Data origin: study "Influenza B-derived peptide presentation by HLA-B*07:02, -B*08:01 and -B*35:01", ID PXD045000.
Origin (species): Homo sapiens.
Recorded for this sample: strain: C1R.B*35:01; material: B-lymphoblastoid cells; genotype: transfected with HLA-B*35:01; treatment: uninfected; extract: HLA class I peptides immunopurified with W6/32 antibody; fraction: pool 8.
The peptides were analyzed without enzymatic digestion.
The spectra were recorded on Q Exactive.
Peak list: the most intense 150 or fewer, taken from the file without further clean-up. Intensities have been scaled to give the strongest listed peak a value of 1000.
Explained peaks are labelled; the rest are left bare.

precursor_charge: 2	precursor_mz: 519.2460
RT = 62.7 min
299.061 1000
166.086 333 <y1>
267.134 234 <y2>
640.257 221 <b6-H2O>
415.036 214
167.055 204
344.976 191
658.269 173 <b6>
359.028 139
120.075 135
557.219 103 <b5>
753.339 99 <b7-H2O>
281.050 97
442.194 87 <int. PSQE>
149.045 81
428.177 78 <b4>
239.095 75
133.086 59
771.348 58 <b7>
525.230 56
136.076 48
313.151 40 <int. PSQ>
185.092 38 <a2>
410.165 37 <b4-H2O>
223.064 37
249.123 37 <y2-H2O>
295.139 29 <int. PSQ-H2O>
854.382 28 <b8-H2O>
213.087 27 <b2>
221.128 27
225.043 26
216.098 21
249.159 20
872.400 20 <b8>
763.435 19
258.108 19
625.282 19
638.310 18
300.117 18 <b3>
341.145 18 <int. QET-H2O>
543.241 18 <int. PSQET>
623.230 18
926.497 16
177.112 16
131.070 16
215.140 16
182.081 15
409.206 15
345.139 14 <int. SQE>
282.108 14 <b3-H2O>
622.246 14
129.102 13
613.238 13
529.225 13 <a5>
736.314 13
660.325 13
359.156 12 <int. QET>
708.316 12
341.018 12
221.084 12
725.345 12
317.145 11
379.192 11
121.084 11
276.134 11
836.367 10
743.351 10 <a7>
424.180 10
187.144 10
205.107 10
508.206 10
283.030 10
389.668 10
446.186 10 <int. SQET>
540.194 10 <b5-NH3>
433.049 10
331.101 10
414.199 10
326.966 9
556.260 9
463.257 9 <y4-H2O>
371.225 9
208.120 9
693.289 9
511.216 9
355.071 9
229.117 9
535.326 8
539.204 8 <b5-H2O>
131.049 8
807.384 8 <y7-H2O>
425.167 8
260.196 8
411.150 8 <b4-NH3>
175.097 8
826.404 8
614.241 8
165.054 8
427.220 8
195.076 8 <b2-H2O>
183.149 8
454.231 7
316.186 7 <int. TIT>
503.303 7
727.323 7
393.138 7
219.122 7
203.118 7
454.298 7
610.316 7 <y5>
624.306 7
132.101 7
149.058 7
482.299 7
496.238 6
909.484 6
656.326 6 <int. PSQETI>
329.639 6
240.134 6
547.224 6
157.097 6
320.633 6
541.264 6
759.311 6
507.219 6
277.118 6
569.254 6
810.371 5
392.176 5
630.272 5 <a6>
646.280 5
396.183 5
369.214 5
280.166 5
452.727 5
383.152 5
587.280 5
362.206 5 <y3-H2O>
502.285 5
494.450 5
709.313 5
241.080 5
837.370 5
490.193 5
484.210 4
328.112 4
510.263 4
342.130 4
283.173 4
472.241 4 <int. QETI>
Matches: {"DPSQETITF": 0.99}
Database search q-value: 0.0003 | Protein: DNA mismatch repair protein Msh6 (MSH6, P52701) | Species: Homo sapiens | Measured neutral mass: 1036.477 Da